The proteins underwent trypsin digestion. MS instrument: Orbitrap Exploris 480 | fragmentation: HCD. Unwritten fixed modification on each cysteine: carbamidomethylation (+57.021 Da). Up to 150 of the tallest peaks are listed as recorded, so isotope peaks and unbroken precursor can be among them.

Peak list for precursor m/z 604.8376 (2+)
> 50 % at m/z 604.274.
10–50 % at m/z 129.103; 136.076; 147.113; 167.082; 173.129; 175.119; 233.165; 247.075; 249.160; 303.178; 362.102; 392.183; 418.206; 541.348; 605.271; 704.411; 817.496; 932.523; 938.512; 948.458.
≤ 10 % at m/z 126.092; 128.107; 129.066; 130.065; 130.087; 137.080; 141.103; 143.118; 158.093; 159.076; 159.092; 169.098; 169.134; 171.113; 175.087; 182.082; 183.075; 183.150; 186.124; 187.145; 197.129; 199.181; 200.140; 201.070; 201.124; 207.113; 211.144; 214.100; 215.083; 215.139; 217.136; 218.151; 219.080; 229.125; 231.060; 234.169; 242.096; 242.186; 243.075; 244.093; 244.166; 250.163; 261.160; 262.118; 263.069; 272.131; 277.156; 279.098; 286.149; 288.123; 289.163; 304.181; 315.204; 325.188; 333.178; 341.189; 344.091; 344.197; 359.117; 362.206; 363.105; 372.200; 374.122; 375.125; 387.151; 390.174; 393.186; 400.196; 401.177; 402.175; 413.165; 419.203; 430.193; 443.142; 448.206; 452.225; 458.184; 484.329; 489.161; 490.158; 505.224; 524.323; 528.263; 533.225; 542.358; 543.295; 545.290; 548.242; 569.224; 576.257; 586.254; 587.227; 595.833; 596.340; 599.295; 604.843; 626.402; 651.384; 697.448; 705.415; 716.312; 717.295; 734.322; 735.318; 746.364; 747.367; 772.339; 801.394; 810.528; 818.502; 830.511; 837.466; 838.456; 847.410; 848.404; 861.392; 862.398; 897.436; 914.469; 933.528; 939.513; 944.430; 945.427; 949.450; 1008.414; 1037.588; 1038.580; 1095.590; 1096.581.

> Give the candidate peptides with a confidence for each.
  LYDIYGPIVR, 99%

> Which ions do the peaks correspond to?
imm Y at 136.076, imm Y iso1 at 137.080, y1-NH3+ at 158.093, y1+ at 175.119, a2+ at 249.160, a2+ iso1 at 250.163, b2+ at 277.156, y6-NH3++ at 344.197, b3+ at 392.183, b3+ iso1 at 393.186, y4+ at 484.329, y5-NH3+ at 524.323, y5+ at 541.348, p-H2O++ at 595.833, p-H2O++ iso1 at 596.340, p++ at 604.843, y6+ at 704.411, y6+ iso1 at 705.415, y7+ at 817.496, y7+ iso1 at 818.502, y8+ at 932.523, y8+ iso1 at 933.528, y9+ at 1095.590

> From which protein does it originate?
Cytochrome P450 (CYP333B1, L0N5L2), residues 79 to 88; number of other genes with the same peptide: 1.

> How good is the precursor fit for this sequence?
The deviation from the calculated m/z of 604.8373 is +0.4 ppm.